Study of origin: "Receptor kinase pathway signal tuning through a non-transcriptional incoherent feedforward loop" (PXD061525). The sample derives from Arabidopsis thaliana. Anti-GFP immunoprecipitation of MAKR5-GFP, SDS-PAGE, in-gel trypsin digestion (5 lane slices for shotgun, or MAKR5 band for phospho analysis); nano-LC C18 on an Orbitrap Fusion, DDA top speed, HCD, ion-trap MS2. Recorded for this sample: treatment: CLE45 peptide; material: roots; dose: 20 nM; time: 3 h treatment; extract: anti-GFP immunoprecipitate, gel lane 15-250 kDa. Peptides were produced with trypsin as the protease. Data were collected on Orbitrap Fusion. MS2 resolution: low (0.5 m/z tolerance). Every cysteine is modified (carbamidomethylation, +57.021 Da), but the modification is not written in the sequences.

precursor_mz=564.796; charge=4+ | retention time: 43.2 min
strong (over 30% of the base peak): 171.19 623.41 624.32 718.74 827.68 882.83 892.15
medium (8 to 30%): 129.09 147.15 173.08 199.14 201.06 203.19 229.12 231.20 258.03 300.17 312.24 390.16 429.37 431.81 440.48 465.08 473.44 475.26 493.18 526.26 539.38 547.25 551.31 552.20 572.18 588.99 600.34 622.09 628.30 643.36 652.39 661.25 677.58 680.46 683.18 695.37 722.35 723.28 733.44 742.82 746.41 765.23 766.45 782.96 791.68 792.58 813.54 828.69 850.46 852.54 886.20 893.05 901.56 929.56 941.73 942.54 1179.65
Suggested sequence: GSMVVEAFAGKDTLKVPYESK
ID confidence: very high
Close rivals: none
PTMs: none
Elemental formula: C101H162N24O32S
Theoretical neutral mass: 2255.1508 Da
Backbone bonds with an ion: 13 of 20
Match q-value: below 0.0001
Measured neutral mass: 2255.155 Da
Order not shown by the fragments: G1-M3, A7-F8, D12-L14, Y18-S20
Fragment assignments: 129.09 y1-H2O, 147.15 y1, 258.03 b3-H2O, 312.24 y5++, 475.26 b10++, 526.26 y4, 539.38 b11++, 623.41 y5, 624.32 y5 M+1, 628.30 y17+++, 661.25 y18+++, 683.18 y12++, 718.74 y13++, 722.35 y6, 723.28 y6 M+1, 827.68 y15++, 850.46 y7, 892.15 y16++, 941.73 y17++, 1179.65 y10